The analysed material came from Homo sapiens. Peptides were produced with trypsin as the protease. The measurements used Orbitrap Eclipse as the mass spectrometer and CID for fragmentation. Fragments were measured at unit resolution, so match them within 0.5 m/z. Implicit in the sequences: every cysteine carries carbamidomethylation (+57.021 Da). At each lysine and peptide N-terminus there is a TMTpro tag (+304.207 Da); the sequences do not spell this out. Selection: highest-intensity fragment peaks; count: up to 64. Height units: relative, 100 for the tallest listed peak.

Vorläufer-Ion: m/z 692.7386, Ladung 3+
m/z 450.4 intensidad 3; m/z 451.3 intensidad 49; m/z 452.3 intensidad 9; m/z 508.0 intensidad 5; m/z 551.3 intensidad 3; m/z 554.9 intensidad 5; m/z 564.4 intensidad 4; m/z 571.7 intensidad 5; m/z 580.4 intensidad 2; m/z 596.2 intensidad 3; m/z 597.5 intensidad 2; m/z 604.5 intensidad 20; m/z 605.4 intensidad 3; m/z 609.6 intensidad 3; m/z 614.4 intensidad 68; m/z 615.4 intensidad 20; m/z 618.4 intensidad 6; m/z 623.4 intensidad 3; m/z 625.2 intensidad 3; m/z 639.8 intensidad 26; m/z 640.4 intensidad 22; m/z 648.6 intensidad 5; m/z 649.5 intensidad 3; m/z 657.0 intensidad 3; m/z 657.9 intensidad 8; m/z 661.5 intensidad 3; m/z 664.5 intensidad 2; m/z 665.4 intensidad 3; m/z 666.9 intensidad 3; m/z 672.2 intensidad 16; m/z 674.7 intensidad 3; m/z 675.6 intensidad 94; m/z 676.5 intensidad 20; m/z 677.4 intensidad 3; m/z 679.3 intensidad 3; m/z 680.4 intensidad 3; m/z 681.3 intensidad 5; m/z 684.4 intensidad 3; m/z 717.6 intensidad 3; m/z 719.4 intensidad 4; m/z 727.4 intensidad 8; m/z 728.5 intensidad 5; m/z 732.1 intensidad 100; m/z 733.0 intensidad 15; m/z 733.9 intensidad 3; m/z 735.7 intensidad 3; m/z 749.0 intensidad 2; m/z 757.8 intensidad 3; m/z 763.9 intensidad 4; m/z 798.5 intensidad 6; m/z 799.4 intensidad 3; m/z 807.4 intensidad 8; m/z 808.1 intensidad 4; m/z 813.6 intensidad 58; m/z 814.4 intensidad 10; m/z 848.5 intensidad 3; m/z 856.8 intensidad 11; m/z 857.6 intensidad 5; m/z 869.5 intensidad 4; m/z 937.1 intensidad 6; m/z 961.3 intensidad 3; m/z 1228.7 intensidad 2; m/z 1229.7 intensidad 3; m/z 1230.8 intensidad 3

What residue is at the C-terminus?
The residue is lysine (K).

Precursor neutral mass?
2075.194 Da, from (m/z − 1.00728) × 3.

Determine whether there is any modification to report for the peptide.
The answer is no.

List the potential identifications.
- STIQNPYVAALYK [99%]

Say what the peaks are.
451.3 is y1+; 614.4 is y2+; 727.4 is y3+; 798.5 is y4+; 869.5 is y5+; 1228.7 is y8+; 672.2 is y9++; 848.5 is b5+; 604.5 is b8++; 639.8 is b9++; 675.6 is b10++; 732.1 is b11++; 813.6 is b12++; 452.3 is y1+ isotope; 615.4 is y2+ isotope; 728.5 is y3+ isotope; 799.4 is y4+ isotope